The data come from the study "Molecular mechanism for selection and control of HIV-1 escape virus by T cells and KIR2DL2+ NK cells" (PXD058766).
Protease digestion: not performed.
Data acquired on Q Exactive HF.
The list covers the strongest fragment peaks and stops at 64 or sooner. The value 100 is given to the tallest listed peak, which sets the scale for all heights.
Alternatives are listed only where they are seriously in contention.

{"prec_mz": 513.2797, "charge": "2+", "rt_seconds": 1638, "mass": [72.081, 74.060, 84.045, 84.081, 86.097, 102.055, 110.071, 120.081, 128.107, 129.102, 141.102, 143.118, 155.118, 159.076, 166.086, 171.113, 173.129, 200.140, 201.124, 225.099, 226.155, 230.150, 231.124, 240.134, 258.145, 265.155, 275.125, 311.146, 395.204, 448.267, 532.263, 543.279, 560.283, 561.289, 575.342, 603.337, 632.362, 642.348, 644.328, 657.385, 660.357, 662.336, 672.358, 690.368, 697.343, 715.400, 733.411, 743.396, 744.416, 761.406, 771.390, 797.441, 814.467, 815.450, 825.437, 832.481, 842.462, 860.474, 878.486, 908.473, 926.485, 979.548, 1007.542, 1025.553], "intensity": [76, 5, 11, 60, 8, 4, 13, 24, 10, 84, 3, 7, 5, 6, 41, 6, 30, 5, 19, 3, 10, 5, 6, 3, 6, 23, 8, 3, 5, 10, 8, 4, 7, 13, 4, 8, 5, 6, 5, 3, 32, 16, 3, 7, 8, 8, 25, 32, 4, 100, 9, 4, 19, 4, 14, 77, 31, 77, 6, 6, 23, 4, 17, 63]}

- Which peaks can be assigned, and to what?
  y1: 166.09
y2: 265.16
y5: 560.28
y6: 697.34
y7: 825.44
y8: 926.49
b2: 201.12
b5: 603.34
b6: 690.37
b7: 761.41
b8: 860.47
y8-H2O: 908.47
b4-H2O: 448.27
b6-H2O: 672.36
b7-H2O: 743.40
b8-H2O: 842.46
a2: 173.13
a5: 575.34
a7: 733.41
a8: 832.48
prec: 1025.55
AV-CO internal: 143.12
SA internal: 159.08
AV internal: 171.11
HS internal: 225.10
TK internal: 230.15
SAV-H2O internal: 240.13
SAV internal: 258.15
HH internal: 275.13
HSAV internal: 395.20
Imm-V: 72.08
Imm-T: 74.06
Imm-K-NH3: 84.08
Imm-H: 110.07
Imm-F: 120.08

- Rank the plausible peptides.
  #1 VTKHHSAVF (prob. 99%)

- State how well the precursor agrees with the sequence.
  The theoretical value, m/z 513.2800, yields a relative error of -0.6 ppm.